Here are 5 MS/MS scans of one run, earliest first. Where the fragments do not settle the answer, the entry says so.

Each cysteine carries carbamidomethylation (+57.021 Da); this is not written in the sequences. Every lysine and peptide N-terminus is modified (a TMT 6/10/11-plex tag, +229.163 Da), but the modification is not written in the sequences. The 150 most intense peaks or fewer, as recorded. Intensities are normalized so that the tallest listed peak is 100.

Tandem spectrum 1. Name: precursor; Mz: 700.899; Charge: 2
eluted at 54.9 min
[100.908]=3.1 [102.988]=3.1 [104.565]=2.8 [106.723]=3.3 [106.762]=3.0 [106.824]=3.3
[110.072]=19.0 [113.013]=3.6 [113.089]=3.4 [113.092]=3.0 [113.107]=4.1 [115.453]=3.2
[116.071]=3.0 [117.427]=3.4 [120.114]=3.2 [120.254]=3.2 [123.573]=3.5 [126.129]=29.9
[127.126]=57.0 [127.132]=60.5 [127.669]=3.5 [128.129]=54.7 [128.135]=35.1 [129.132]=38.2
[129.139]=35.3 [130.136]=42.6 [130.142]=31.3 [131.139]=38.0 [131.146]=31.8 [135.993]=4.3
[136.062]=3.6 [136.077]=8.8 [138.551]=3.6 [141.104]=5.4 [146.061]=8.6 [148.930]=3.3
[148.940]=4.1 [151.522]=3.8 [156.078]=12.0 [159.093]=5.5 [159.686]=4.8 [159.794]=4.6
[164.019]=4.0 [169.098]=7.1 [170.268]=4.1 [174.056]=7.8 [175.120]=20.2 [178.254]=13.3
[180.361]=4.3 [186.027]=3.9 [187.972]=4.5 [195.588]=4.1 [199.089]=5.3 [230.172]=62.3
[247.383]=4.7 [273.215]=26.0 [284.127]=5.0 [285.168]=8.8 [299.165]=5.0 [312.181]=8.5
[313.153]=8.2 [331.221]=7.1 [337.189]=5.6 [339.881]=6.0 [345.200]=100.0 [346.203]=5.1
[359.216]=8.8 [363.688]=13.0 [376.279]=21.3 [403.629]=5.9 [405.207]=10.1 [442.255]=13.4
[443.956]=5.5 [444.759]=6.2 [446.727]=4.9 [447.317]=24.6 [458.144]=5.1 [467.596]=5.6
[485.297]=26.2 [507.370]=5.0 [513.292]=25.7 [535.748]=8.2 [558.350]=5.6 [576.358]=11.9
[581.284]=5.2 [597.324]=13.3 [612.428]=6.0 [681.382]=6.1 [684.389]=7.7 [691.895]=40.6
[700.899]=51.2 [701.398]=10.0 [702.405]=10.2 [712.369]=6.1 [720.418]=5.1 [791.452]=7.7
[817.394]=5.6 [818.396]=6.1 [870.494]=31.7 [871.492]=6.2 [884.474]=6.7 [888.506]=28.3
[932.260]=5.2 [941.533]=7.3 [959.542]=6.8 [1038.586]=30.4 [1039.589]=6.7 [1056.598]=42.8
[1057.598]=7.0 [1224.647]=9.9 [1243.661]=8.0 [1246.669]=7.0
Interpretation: unknown

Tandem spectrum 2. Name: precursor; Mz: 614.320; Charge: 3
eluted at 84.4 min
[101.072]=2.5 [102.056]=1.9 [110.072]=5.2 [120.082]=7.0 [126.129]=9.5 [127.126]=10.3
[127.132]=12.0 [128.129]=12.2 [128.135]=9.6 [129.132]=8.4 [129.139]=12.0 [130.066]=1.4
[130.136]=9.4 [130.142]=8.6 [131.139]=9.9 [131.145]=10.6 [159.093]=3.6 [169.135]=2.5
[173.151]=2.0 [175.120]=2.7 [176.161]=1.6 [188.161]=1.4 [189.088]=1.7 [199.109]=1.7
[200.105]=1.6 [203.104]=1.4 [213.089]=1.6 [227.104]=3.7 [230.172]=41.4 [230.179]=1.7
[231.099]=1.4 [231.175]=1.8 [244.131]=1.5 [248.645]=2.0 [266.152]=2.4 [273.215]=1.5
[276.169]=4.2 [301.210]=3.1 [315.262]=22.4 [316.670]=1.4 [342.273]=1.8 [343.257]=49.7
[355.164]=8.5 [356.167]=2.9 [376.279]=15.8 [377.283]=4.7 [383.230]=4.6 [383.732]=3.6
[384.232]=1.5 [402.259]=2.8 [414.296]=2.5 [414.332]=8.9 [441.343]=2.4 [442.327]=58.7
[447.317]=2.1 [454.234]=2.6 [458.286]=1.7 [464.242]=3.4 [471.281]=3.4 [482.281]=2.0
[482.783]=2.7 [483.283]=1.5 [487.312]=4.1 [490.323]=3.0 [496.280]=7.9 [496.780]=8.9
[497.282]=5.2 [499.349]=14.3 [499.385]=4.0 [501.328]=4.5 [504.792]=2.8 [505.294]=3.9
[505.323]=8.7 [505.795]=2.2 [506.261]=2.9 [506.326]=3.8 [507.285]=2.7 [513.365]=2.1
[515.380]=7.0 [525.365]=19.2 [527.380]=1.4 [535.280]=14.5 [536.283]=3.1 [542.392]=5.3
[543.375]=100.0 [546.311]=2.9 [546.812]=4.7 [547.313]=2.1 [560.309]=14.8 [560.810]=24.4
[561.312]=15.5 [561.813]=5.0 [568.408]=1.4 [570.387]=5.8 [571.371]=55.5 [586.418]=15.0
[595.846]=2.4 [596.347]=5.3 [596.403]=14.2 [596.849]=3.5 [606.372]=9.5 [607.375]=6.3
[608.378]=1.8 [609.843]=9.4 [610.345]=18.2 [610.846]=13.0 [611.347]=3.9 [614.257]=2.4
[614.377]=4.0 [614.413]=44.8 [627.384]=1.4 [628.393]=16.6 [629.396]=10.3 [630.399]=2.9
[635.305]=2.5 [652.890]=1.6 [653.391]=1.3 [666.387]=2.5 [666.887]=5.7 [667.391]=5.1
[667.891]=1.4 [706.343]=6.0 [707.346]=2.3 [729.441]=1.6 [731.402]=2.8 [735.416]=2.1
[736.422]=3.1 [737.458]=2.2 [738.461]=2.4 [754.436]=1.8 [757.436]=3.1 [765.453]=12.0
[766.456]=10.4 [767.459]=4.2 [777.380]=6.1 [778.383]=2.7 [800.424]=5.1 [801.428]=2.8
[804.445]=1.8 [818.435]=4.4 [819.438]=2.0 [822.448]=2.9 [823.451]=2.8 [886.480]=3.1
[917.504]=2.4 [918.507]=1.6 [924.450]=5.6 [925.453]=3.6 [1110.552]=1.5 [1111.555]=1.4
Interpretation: SM(+15.99)APVSVFAAETETR (0.90)
Calculated mass: 1839.9240 Da | Explained intensity: 23% | Protein match: Putative cell wall binding repeat 2-containing protein (Dhaf_4483, B8FWI6) | Residues: 19-33 | Peptide ends: one end was not made by the enzyme
Ion assignments:
mz,ion
102.056,E immonium
120.082,F immonium
126.129,reporter ion
127.126,reporter ion
127.132,reporter ion
128.129,reporter ion
128.135,reporter ion
129.132,reporter ion
129.139,reporter ion
130.136,reporter ion
130.142,reporter ion
131.139,reporter ion
131.145,reporter ion
175.120,y1
230.172,tag ion
231.175,tag ion 13C
276.169,y2
464.242,b2
471.281,b3-64
506.261,y4
507.285,a3
535.280,b3
536.283,b3 13C
635.305,y5
706.343,y6
707.346,y6 13C
731.402,b5
754.436,b6-64
777.380,y7
778.383,y7 13C
800.424,b6-18
801.428,b6-18 13C
818.435,b6
819.438,b6 13C
917.504,b7
918.507,b7 13C
924.450,y8
925.453,y8 13C
1110.552,y10
1111.555,y10 13C

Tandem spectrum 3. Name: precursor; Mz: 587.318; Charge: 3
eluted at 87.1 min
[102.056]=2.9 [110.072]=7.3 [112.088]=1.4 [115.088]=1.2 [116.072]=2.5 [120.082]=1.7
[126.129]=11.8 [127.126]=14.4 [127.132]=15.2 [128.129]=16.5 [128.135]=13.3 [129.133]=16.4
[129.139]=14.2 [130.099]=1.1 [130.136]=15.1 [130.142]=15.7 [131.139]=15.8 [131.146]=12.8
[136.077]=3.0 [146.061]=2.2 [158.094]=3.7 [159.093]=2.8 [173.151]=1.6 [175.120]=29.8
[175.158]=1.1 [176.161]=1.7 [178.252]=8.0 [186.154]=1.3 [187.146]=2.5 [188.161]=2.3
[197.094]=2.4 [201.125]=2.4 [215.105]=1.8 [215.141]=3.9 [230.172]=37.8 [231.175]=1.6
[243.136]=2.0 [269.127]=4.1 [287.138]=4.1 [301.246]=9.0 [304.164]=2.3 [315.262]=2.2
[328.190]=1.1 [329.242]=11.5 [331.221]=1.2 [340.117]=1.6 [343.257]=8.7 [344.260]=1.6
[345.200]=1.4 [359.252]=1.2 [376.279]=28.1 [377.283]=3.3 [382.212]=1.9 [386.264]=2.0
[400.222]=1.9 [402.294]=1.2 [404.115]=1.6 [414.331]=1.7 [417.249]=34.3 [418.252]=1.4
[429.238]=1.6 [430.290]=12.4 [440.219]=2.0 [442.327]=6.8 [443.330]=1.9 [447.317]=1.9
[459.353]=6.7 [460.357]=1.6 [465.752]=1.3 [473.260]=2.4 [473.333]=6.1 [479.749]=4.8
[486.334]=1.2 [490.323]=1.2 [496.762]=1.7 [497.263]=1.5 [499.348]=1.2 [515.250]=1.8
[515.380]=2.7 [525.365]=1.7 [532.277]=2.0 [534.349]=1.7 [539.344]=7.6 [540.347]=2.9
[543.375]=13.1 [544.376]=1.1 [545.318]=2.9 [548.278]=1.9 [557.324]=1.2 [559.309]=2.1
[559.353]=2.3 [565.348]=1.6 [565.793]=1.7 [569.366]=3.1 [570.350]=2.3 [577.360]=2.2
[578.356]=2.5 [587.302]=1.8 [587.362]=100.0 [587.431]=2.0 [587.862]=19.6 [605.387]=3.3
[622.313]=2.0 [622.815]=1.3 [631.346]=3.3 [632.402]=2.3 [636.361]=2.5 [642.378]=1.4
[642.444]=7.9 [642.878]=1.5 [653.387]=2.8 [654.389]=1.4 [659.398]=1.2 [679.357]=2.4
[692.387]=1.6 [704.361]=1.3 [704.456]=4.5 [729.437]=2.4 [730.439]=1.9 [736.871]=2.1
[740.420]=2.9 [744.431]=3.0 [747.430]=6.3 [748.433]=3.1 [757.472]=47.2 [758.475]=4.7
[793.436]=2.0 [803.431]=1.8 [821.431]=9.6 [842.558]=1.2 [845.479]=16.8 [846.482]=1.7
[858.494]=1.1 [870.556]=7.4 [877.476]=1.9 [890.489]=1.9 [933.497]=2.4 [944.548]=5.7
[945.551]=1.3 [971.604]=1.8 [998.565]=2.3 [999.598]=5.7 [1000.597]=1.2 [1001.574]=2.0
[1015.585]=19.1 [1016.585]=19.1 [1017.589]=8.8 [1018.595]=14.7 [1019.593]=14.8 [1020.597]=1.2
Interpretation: LVW(+3.99)DEGSSNYK (0.40)
Ion assignments:
mz,ion
102.056,E immonium
126.129,reporter ion
127.126,reporter ion
127.132,reporter ion
128.129,reporter ion
128.135,reporter ion
129.133,reporter ion
129.139,reporter ion
130.136,reporter ion
130.142,reporter ion
131.139,reporter ion
131.146,reporter ion
136.077,Y immonium
159.093,W immonium
230.172,tag ion
231.175,tag ion 13C
315.262,a1
343.257,b1
344.260,b1 13C
359.252,y1-17
376.279,y1
377.283,y1 13C
414.331,a2
442.327,b2
443.330,b2 13C
539.344,y2
540.347,y2 13C
632.402,b3
636.361,y3-17
653.387,y3
654.389,y3 13C
740.420,y4
747.430,b4
748.433,b4 13C
933.497,b6

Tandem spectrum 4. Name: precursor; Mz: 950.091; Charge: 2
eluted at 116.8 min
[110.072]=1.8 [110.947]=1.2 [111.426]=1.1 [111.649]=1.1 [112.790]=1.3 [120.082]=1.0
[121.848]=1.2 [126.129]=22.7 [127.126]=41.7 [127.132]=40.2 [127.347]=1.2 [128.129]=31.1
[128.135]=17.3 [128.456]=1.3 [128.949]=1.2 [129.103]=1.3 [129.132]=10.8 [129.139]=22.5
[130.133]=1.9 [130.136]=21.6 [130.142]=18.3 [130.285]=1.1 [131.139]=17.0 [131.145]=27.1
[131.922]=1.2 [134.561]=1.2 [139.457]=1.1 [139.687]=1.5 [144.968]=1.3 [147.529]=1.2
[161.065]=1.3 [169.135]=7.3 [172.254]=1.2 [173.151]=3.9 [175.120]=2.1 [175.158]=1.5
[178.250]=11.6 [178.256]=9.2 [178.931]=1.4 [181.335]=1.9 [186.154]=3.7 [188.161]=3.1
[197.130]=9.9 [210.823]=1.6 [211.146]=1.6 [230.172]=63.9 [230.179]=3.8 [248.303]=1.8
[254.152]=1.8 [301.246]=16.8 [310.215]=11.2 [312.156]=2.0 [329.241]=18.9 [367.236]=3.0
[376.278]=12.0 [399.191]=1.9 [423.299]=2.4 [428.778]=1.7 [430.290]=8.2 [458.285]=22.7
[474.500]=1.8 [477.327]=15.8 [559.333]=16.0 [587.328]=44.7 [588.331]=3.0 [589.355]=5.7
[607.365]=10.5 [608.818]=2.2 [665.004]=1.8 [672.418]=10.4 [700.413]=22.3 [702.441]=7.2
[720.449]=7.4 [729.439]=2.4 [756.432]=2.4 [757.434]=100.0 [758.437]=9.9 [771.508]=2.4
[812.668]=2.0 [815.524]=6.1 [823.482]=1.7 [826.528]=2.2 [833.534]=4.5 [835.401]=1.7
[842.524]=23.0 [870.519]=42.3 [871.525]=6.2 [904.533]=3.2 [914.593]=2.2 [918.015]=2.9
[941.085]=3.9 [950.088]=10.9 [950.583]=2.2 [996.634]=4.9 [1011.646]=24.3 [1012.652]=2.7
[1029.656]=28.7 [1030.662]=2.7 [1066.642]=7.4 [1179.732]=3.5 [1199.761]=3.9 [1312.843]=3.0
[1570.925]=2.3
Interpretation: unknown

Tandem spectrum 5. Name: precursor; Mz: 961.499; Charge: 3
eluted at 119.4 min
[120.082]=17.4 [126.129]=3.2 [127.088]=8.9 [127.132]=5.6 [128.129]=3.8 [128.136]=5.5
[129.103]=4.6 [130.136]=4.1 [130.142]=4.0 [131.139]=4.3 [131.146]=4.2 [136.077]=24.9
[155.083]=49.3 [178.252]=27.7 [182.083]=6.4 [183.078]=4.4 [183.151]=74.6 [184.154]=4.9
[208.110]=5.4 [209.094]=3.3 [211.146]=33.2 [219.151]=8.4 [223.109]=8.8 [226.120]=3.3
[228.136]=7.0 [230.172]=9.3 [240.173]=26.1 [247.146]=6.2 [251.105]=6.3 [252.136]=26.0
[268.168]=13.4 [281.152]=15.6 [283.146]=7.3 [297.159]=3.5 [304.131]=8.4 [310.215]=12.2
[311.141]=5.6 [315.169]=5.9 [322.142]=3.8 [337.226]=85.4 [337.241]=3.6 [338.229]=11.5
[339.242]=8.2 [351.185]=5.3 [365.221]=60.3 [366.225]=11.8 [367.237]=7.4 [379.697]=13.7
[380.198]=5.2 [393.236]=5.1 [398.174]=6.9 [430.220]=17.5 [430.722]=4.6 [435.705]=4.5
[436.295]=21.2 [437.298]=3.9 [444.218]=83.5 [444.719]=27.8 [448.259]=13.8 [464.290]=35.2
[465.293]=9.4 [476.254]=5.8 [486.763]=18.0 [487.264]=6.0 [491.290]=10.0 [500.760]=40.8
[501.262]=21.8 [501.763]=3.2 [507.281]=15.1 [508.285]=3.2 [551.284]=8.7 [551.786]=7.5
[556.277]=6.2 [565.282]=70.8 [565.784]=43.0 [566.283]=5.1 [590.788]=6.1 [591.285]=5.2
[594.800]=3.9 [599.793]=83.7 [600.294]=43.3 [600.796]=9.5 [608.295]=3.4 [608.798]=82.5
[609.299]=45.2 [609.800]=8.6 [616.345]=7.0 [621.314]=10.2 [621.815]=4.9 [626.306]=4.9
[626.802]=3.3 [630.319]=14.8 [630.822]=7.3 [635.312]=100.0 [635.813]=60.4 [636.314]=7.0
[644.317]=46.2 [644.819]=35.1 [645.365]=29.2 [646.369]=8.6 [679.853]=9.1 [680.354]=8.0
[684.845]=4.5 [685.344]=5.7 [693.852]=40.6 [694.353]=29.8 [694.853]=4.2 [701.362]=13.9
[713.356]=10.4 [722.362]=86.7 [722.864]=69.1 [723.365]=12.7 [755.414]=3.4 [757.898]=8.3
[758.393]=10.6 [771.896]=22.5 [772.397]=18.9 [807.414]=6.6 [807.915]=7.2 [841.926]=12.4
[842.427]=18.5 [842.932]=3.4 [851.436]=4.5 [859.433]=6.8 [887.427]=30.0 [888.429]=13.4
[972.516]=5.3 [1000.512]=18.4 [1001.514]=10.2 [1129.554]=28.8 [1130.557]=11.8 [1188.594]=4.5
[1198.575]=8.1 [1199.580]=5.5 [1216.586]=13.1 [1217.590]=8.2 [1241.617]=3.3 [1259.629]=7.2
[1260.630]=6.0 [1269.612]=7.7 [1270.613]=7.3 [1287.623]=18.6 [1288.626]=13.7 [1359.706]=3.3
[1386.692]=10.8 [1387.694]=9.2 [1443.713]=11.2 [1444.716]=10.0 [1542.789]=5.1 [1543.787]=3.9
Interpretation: YNHGGELESAVGVASYFVQPGPIVY (0.99)
Calculated mass: 2881.4489 Da | Explained intensity: 84% | Protein match: Carboxyl-terminal protease (Dhaf_4739, B8FYY2) | Residues: 240-264 | Peptide ends: one end was not made by the enzyme
Ion assignments:
mz,ion
120.082,F immonium
126.129,reporter ion
127.088,PG-28 internal
127.132,reporter ion
128.129,reporter ion
128.136,reporter ion
130.136,reporter ion
130.142,reporter ion
131.139,reporter ion
131.146,reporter ion
136.077,Y immonium
155.083,PG internal
182.083,y1
183.151,PI-28 internal
184.154,PI-28 internal 13C
211.146,PI internal
219.151,FV-28 internal
223.109,SY-28 internal
226.120,QP internal
228.136,VQ internal
230.172,tag ion
247.146,FV internal
251.105,SY internal
252.136,PGP internal
268.168,GPI internal
281.152,y2
283.146,YF-28 internal
304.131,ASY-18 internal
310.215,PIV internal
311.141,YF internal
315.169,SAVG internal
322.142,ASY internal
351.185,b4(2+)
365.221,PGPI internal
366.225,PGPI internal 13C
367.237,GPIV internal
379.697,b5(2+)
380.198,QPGP internal
393.236,b1
398.174,SYF internal
435.705,b6-17(2+)
444.218,b6(2+)
444.719,b6(2+) 13C
464.290,PGPIV internal
465.293,PGPIV internal 13C
491.290,y4
500.760,b7(2+)
501.262,b7(2+) 13C
501.763,b7(2+) 13C2
507.281,b2
508.285,b2 13C
556.277,b8-18(2+)
565.282,b8(2+)
565.784,b8(2+) 13C
566.283,b8(2+) 13C2
599.793,b9-18(2+)
600.294,b9-18(2+) 13C
600.796,b9-18(2+) 13C2
608.798,b9(2+)
609.299,b9(2+) 13C
609.800,b9(2+) 13C2
616.345,a3
635.312,b10-18(2+)
635.813,b10-18(2+) 13C
636.314,b10-18(2+) 13C2
644.317,b10(2+)
644.819,b10(2+) 13C
645.365,y6
646.369,y6 13C
684.845,b11-18(2+)
685.344,b11-17(2+)
693.852,b11(2+)
694.353,b11(2+) 13C
694.853,b11(2+) 13C2
701.362,b4
713.356,b12-18(2+)
722.362,b12(2+)
722.864,b12(2+) 13C
723.365,b12(2+) 13C2
771.896,b13(2+)
772.397,b13(2+) 13C
807.414,b14(2+)
807.915,b14(2+) 13C
841.926,b15-18(2+)
842.427,b15-17(2+)
842.932,b15-17(2+) 13C
859.433,a6
887.427,b6
888.429,b6 13C
972.516,a7
1000.512,b7
1001.514,b7 13C
1129.554,b8
1130.557,b8 13C
1188.594,a9
1198.575,b9-18
1199.580,b9-18 13C
1216.586,b9
1217.590,b9 13C
1259.629,a10
1260.630,a10 13C
1269.612,b10-18
1270.613,b10-18 13C
1287.623,b10
1288.626,b10 13C
1386.692,b11
1387.694,b11 13C
1443.713,b12
1444.716,b12 13C
1542.789,b13
1543.787,b13 13C

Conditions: Species sampled: Desulfitobacterium hafniense DCB-2. Sample conditions: strain: DCB-2; material: cells; extract: OFF-Gel peptide fraction; fraction: 02. For digestion, trypsin was used. MS/MS on Orbitrap Fusion Lumos, fragmentation by HCD.